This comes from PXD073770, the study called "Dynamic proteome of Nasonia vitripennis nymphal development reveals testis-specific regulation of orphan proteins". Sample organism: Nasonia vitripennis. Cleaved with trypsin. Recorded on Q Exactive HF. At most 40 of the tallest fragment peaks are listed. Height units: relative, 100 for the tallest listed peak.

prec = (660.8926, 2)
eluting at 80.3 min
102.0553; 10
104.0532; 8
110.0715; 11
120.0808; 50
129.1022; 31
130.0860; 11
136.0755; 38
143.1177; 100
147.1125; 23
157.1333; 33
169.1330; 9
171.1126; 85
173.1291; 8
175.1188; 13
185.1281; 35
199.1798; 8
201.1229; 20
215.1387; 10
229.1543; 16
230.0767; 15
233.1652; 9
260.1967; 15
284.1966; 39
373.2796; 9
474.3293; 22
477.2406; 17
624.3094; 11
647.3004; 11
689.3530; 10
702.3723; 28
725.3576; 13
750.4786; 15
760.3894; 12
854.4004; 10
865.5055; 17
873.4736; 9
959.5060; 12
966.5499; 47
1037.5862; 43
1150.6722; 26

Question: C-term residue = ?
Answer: Lysine, i.e. K.

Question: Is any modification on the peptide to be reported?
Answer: No reportable modification.

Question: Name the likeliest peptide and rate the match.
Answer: AVLATDYITILK (confidence 0.99)

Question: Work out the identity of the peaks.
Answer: 129.1022 = y1-H2O, 130.0860 = y1-NH3, 136.0755 = imm(Y), 143.1177 = a2, 147.1125 = y1, 157.1333 = LA-CO internal, 171.1126 = b2, 185.1281 = LA internal, 215.1387 = IT internal, 260.1967 = y2, 284.1966 = b3, 373.2796 = y3, 474.3293 = y4, 750.4786 = y6, 865.5055 = y7, 966.5499 = y8, 1037.5862 = y9, 1150.6722 = y10

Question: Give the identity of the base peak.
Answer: That's a2 at m/z 143.1177, in other words the first 2 residues (AV), charge 1+, minus CO.